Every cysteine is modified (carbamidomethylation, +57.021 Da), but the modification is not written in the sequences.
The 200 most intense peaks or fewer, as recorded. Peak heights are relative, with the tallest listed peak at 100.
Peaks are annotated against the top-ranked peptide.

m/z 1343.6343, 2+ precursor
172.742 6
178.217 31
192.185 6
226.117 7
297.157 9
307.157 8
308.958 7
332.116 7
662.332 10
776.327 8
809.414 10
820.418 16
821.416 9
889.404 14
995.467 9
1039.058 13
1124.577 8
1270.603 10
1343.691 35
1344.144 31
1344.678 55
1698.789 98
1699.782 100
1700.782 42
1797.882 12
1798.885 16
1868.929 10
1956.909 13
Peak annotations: 662.332 y5, 809.414 y6, 889.404 b9, 1270.603 y9, 1698.789 y13, 1699.782 y13 isotope, 1700.782 y13 2nd isotope, 1797.882 y14, 1798.885 y14 isotope, 1868.929 y15
Best match: GILSCEASAVPMAEFQWFKEETR
Estimated confidence: weak, 60%
Next best: none close
Precursor neutral mass: 2685.254 Da

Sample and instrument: The sample was prepared from Homo sapiens. The sample: material: retinal pigment epithelium, organelle-enriched fraction; clinical group: early AMD (Minnesota Grading System stage 2). The proteins underwent trypsin digestion. Acquisition instrument: Orbitrap Fusion Lumos.